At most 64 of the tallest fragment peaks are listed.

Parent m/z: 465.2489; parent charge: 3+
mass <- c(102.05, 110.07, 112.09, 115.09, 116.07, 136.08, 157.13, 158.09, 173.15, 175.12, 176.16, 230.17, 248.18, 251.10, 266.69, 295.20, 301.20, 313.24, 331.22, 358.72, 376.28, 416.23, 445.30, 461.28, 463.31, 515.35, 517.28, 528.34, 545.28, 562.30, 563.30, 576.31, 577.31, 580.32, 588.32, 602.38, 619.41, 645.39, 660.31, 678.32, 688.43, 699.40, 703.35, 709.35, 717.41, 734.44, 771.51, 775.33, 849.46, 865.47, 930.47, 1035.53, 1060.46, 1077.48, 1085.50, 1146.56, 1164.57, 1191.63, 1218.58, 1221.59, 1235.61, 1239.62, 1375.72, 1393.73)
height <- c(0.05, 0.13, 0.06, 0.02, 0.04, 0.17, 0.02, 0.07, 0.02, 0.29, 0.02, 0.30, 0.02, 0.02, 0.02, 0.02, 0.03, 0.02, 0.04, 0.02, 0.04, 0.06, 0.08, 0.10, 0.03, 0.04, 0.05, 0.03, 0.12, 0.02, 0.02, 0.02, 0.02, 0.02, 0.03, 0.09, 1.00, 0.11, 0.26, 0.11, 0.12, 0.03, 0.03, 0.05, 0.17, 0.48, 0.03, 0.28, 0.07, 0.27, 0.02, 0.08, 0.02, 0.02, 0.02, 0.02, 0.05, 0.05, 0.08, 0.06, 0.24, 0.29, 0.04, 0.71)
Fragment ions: 175.12 is y1 | 266.69 is y2^2 | 619.41 is y3 | 734.44 is y4 | 849.46 is y5 | 1035.53 is y7 | 416.23 is b2 | 545.28 is b3 | 660.31 is b4 | 775.33 is b5 | 158.09 is y1-17 | 515.35 is y2-17 | 602.38 is y3-17 | 301.20 is y3-18^2 | 717.41 is y4-17 | 358.72 is y4-18^2 | 331.22 is a1 | 517.28 is a3 | 1393.73 is precursor | 445.30 is int. SK[TMT6plex] | 102.05 is imm(E) | 112.09 is imm(R-17) | 230.17 is tag ion
First choice: [TMT6plex]-EGEDN[Deamidated]SK[TMT6plex]R
P(correct): 0.99
Alternative assignments: n/a
Formula: C51[13C]8H98N14[15N]2O22
Mass error: -0.1 ppm
Matched intensity: 64%
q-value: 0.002
Precursor neutral mass: 1392.725 Da
Order not fixed by the main ion series: none

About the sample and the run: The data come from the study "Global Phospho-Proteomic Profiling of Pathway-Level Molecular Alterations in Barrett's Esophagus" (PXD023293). The sample was sourced from Homo sapiens. Conditions of this sample: material: esophageal biopsy; multiplexed: Barrett's esophagus, paired adjacent normal and non-Barrett's control biopsies. Peptides were produced with trypsin as the protease. MS instrument: Q Exactive HF-X. Fragment m/z values are singly charged equivalents where a charge could be assigned, and as recorded otherwise.